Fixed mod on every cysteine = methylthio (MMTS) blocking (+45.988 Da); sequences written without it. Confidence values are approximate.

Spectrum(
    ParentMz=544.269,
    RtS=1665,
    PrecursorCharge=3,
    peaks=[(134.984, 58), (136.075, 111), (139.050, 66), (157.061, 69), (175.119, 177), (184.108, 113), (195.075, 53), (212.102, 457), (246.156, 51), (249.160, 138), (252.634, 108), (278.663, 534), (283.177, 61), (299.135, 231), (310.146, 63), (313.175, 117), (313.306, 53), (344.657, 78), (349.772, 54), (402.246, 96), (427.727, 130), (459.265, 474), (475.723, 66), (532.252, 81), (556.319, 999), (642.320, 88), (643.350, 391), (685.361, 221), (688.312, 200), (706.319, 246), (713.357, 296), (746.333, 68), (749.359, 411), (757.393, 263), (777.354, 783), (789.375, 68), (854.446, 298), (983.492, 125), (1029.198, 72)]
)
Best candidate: REM[Oxidation]VSSAPNSPGGVAR
Confidence in the match: almost certain
Lower-ranked matches: n/a
Mods: oxidation on M3
Elemental formula: C65H111N23O24S
Matched intensity: 83%
Backbone bonds with an ion: 11 of 15
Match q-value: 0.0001
Protein match: LysM domain-containing protein (AXG93_4448s1050, A0A176VD03)
Protein positions: 229-244
Order taken from the database: R1-V4, G13-V14
Matched peaks: 175.119 y1 | 184.108 int PN-CO | 212.102 int PN | 246.156 y2 | 278.663 y6(2+) | 299.135 int PNS | 310.146 b5(2+) | 313.175 y7-H2O(2+) | 344.657 b6-H2O(2+) | 402.246 y4 | 427.727 y9(2+) | 459.265 y5 | 532.252 b4 | 556.319 y6 | 642.320 b6-CH4SO | 643.350 y7 | 688.312 b6-H2O | 706.319 b6 | 713.357 b7-CH4SO | 749.359 a7 | 757.393 y8 | 777.354 b7 | 854.446 y9

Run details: Organism: Marchantia polymorpha. The peptides come from proteins digested with trypsin. Instrument and fragmentation method: Orbitrap Exploris 480, HCD.